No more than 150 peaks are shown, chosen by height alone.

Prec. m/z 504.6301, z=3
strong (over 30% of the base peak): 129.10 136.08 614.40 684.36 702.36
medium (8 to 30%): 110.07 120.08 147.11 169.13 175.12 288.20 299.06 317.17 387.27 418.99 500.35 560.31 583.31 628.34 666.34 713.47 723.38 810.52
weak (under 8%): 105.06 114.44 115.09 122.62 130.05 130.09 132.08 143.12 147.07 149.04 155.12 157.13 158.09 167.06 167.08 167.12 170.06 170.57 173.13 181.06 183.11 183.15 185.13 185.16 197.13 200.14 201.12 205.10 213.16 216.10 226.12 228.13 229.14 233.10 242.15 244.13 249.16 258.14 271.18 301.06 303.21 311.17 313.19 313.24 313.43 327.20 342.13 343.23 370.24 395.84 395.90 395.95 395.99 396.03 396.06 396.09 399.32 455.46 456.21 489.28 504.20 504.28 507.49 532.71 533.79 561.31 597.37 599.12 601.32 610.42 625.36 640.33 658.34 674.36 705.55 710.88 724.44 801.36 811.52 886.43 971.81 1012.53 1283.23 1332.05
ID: KLEETTPVNIVLR (prob. 99%)
Molecular formula: C67H118N18O21; Calculated mass: 1510.8719 Da; Precursor error: -2.3 ppm; Organism: Schistosoma mansoni; Precursor neutral mass: 1510.868 Da; Residues the ladder does not order: K1-T5
Ions assigned:
- 614.40: y(5)
- 702.36: b(6)
- 684.36: b(6)-H2O
- 175.12: y(1)
- 387.27: y(3)
- 810.52: y(7)
- 713.47: y(6)
- 500.35: y(4)
- 169.13: internal PV-CO
- 288.20: y(2)
- 583.31: b(5)-H2O
- 200.14: internal NI-CO
- 271.18: y(2)-NH3
- 197.13: internal PV
- 597.37: y(5)-NH3
- 228.13: internal NI
- 811.52: y(7) 13C
- 1012.53: b(9)
- 343.23: a(3)
- 601.32: b(5)
- 185.16: internal IV-CO
- 213.16: internal IV
- 370.24: y(3)-NH3
- 158.09: y(1)-NH3
- 311.17: internal PVN
- 327.20: internal VNI
- 229.14: internal NI 13C

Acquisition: The sample under study is from Schistosoma mansoni. Digestion of the proteins employed trypsin. What were the spectra measured on? Q Exactive HF.